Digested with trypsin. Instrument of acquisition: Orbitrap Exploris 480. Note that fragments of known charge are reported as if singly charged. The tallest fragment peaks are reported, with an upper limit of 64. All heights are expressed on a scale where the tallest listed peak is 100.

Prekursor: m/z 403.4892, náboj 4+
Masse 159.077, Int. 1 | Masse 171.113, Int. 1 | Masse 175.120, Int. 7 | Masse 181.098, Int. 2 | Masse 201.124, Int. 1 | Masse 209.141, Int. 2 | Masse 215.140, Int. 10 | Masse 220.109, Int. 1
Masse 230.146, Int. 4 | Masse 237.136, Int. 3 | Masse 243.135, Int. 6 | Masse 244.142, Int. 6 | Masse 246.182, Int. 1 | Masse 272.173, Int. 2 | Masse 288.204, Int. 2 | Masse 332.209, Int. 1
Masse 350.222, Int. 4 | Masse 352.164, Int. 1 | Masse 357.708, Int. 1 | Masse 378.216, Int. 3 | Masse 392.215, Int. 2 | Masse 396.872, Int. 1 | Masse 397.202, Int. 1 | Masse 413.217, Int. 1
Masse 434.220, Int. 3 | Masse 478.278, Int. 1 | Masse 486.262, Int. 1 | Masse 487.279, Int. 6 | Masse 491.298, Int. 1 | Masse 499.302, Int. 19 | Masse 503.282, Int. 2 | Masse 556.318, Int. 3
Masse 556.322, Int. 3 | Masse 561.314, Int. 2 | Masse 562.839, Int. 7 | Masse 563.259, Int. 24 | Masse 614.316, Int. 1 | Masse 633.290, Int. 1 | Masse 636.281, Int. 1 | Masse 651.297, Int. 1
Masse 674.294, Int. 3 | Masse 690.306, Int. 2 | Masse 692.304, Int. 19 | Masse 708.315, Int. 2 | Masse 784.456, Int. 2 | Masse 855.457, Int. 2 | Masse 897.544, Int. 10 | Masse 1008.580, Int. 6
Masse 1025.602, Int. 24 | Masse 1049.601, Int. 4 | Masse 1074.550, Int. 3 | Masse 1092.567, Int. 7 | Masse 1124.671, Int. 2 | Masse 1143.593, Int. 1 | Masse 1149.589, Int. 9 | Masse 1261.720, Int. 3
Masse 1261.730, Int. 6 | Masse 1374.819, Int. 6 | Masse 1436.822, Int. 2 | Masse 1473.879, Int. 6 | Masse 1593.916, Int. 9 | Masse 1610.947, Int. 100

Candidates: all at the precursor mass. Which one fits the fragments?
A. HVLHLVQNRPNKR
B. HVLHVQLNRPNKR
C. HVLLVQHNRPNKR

B fits best. b and y ions that find a matching peak: 12 for A, 15 for B and 8 for C.

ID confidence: very high, 99%
Peaks accounted for: y1 at 175.120 | a2 at 209.141 | b2 at 237.136 | b4++ at 244.142 | b3-H2O at 332.209 | b3 at 350.222 | b6++ at 357.708 | internal-LHVQ at 478.278 | b4 at 487.279 | y9++ at 562.839 | y6 at 784.456 | y7 at 897.544 | y8-NH3 at 1008.580 | y8 at 1025.602 | y9 at 1124.671 | y10 at 1261.720 | y11 at 1374.819 | b12 at 1436.822 | y12 at 1473.879 | prec at 1610.947